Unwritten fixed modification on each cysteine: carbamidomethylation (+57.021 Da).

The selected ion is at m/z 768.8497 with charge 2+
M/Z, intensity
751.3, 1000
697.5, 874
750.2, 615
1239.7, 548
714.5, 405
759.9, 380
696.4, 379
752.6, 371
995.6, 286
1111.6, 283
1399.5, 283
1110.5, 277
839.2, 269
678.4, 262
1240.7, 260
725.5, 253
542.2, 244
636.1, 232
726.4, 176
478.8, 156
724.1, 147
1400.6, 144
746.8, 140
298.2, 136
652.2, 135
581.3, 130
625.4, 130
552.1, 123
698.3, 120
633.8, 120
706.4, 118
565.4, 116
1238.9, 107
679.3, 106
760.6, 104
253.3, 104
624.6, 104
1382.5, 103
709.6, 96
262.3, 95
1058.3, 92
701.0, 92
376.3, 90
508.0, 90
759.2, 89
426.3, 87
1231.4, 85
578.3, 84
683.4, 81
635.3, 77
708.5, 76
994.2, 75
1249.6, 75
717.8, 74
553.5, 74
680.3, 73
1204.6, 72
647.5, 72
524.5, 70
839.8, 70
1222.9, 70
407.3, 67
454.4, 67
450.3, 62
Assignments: 578.3 y6; 995.6 y10; 1110.5 y11; 1239.7 y12; 1399.5 y13; 298.2 b2; 542.2 b4; 1058.3 b9; 1382.5 y13-NH3; 581.3 b5-H2O; 759.9 parent-H2O++; 1240.7 y12 isotope; 1400.6 y13 isotope
Match: HCEDGVCTVTAGPK[Label:13C(6)]
Est. probability: 99%
Modified residues: a heavy SILAC label on K14; Theoretical neutral mass: 1535.6804 Da; Backbone bonds with an ion: 6 of 13; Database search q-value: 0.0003; Protein match: Nuclear factor NF-kappa-B p105 subunit (Nfkb1, P25799); Residues: 115-128; Order not fixed by the main ion series: G5-T8, T10-K14

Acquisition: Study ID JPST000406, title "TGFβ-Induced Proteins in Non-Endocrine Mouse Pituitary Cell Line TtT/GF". organism=Mus musculus. Recorded for this sample: strain: TtT/GF; material: cultured cells; silac mix: vehicle (light) and SB431542 TGFβ receptor I inhibitor (heavy); fraction: fraction 6. Cleavage enzyme: trypsin. The instrument was LTQ Orbitrap. Fragment masses are of low resolution, good to about 0.5 m/z.